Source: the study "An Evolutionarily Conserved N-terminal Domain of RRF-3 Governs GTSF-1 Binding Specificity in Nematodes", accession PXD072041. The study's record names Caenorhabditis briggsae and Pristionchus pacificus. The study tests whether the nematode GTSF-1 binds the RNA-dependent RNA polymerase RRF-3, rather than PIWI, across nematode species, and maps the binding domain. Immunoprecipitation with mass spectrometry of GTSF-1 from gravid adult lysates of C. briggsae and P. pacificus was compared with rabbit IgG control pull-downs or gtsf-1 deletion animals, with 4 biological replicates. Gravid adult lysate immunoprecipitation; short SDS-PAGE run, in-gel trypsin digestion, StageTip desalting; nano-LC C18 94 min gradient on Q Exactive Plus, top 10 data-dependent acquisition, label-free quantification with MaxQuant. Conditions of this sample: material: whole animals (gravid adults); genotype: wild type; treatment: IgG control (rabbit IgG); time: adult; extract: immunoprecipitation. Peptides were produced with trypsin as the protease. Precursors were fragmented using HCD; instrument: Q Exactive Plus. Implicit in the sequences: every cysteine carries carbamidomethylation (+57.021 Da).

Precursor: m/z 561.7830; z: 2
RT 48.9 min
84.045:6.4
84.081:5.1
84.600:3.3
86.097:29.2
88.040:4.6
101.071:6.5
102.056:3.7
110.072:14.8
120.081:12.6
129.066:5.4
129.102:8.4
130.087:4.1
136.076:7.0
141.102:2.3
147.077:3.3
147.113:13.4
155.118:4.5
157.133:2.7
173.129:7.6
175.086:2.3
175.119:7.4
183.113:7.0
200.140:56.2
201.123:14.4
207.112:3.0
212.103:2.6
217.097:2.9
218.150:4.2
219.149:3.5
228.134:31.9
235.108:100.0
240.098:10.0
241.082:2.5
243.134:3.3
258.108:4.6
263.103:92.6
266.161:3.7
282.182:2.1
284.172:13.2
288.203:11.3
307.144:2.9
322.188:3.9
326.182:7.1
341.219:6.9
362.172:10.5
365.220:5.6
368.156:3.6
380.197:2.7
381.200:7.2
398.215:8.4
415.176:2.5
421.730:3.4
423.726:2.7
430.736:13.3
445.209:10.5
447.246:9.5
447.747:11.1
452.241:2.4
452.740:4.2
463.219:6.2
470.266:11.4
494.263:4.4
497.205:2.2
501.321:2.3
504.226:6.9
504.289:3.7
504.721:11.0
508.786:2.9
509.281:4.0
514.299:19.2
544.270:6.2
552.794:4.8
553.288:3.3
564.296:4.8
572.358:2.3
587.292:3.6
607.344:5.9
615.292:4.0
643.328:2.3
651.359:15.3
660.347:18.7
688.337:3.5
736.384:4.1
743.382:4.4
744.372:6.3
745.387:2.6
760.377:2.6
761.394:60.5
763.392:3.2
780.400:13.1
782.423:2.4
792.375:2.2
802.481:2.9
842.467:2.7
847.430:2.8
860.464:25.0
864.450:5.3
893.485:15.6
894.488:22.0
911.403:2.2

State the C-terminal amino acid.
Lysine (K)

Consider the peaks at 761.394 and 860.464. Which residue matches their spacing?
Measured gap 99.070 versus residue mass 99.068: a match to valine (V).

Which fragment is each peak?
147.113,y1
284.172,y2
398.215,y3
660.347,y5
761.394,y6
381.200,y6^2
860.464,y7
430.736,y7^2
263.103,b2
362.172,b3
463.219,b4
129.102,y1-18
130.087,y1-17
266.161,y2-18
743.382,y6-18
744.372,y6-17
421.730,y7-18^2
445.209,b4-18
88.040,a1
235.108,a2
173.129,internal VT-28
183.113,internal VT-18
201.123,internal VT
415.176,internal YNH
84.081,immonium K-17
110.072,immonium H
120.081,immonium F
136.076,immonium Y

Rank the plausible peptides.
{"DFVTVYNHK": 0.99}
Looks chimeric with: NILEHPEIR/2 at m/z 560.81, with y1 175.119, b2 228.134, y2 288.203, b3 341.219, y4 514.299, y5 651.359, y6 780.400, y7 893.485